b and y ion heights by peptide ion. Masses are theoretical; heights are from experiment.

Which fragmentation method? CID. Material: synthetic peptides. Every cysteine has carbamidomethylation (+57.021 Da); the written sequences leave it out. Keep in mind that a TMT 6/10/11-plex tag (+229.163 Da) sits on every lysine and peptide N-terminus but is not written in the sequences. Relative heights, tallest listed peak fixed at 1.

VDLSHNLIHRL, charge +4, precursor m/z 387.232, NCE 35
132.102 [0.01] = y(1)
213.135 [0.10] = y(3)^2+
255.829 [0.03] = y(6)^3+
269.677 [0.04] = y(4)^2+
288.203 [0.07] = y(2)
301.515 [0.18] = y(7)^3+
326.219 [0.04] = y(5)^2+
329.239 [0.05] = b(1)
330.526 [0.18] = y(8)^3+
368.221 [1.00] = y(9)^3+
391.224 [0.03] = b(5)^2+
420.242 [0.02] = b(9)^3+
425.262 [0.76] = y(3)
444.266 [0.79] = b(2)
448.245 [0.51] = b(6)^2+
451.770 [0.36] = y(7)^2+
472.275 [0.04] = b(10)^3+
495.286 [0.49] = y(8)^2+
504.787 [0.90] = b(7)^2+
538.346 [0.09] = y(4)
551.828 [0.03] = y(9)^2+
557.350 [0.18] = b(3)
561.329 [0.03] = b(8)^2+
609.341 [0.02] = y(10)^2+
644.382 [0.06] = b(4)
651.430 [0.03] = y(5)
765.473 [0.04] = y(6)

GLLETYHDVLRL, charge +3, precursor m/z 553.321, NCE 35
287.192 [0.03] = b(1)
288.203 [0.06] = y(2)
376.724 [0.98] = y(6)^2+
400.276 [0.07] = b(2)
401.287 [0.19] = y(3)
458.256 [0.20] = y(7)^2+
500.355 [0.50] = y(4)
508.780 [0.45] = y(8)^2+
513.360 [0.27] = b(3)
522.290 [0.38] = b(7)^2+
573.301 [0.05] = y(9)^2+
579.803 [0.55] = b(8)^2+
615.382 [1.00] = y(5)
629.843 [0.20] = y(10)^2+
642.402 [0.58] = b(4)
685.880 [0.22] = b(10)^2+
743.450 [0.50] = b(5)
752.441 [0.60] = y(6)
763.930 [0.02] = b(11)^2+
906.513 [0.57] = b(6)
915.505 [0.08] = y(7)
1016.552 [0.03] = y(8)

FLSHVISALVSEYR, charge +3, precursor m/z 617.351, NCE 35
338.182 [0.17] = y(2)
357.710 [0.85] = b(4)^2+
377.239 [0.03] = b(1)
407.245 [0.88] = b(5)^2+
462.743 [0.02] = y(8)^2+
463.787 [0.60] = b(6)^2+
467.225 [0.13] = y(3)
490.323 [0.05] = b(2)
507.303 [0.31] = b(7)^2+
519.285 [0.06] = y(9)^2+
542.821 [0.46] = b(8)^2+
554.257 [0.41] = y(4)
568.819 [0.04] = y(10)^2+
577.355 [0.19] = b(3)
599.363 [1.00] = b(9)^2+
637.349 [0.01] = y(11)^2+
648.898 [0.32] = b(10)^2+
653.325 [0.49] = y(5)
680.865 [0.01] = y(12)^2+
692.414 [0.17] = b(11)^2+
714.414 [0.27] = b(4)
737.407 [0.02] = y(13)^2+
756.935 [0.04] = b(12)^2+
766.409 [0.39] = y(6)
813.482 [0.05] = b(5)
837.446 [0.21] = y(7)
838.466 [0.13] = b(13)^2+
924.479 [0.55] = y(8)
926.566 [0.06] = b(6)
1037.563 [0.37] = y(9)
1136.631 [0.03] = y(10)

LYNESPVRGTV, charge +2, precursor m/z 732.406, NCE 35
343.254 [0.41] = b(1)
432.257 [0.05] = y(4)
506.318 [0.23] = b(2)
531.325 [0.03] = y(5)
594.832 [1.00] = b(8)^2+
620.361 [0.28] = b(3)
623.343 [0.15] = b(9)^2+
628.378 [0.23] = y(6)
673.867 [0.41] = b(10)^2+
715.410 [1.00] = y(7)
749.403 [0.82] = b(4)
836.435 [0.62] = b(5)
844.452 [0.13] = y(8)
958.495 [0.31] = y(9)
1032.556 [0.28] = b(7)
1121.559 [0.67] = y(10)

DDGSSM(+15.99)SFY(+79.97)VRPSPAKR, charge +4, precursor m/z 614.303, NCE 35
175.119 [0.01] = y(1)
266.692 [0.01] = y(2)^2+
345.197 [0.12] = b(1)
347.556 [0.14] = y(7)^3+
350.737 [0.16] = y(4)^2+
380.579 [0.44] = y(8)^3+
394.253 [0.02] = y(5)^2+
442.779 [0.34] = y(6)^2+
460.224 [0.41] = b(2)
461.588 [0.16] = y(9)^3+
510.611 [0.25] = y(10)^3+
517.246 [0.14] = b(3)
520.830 [0.10] = y(7)^2+
532.377 [0.02] = y(2)
539.622 [0.52] = y(11)^3+
570.364 [0.35] = y(8)^2+
588.634 [0.15] = y(12)^3+
603.414 [0.07] = y(3)
604.278 [0.25] = b(4)
617.644 [0.02] = y(13)^3+
646.655 [0.03] = y(14)^3+
665.662 [0.49] = y(15)^3+
691.310 [0.57] = b(5)
700.467 [0.03] = y(4)
704.005 [0.15] = y(16)^3+
760.697 [0.44] = b(16)^3+
765.413 [0.49] = y(10)^2+
785.826 [0.14] = b(11)^2+
808.929 [1.00] = y(11)^2+
834.352 [0.03] = b(12)^2+
838.345 [0.11] = b(6)
877.868 [0.02] = b(13)^2+
882.447 [0.06] = y(12)^2+
884.552 [0.04] = y(6)
925.377 [0.07] = b(7)
925.963 [0.05] = y(13)^2+
961.913 [0.02] = b(15)^2+
1072.445 [0.02] = b(8)
1315.475 [0.03] = b(9)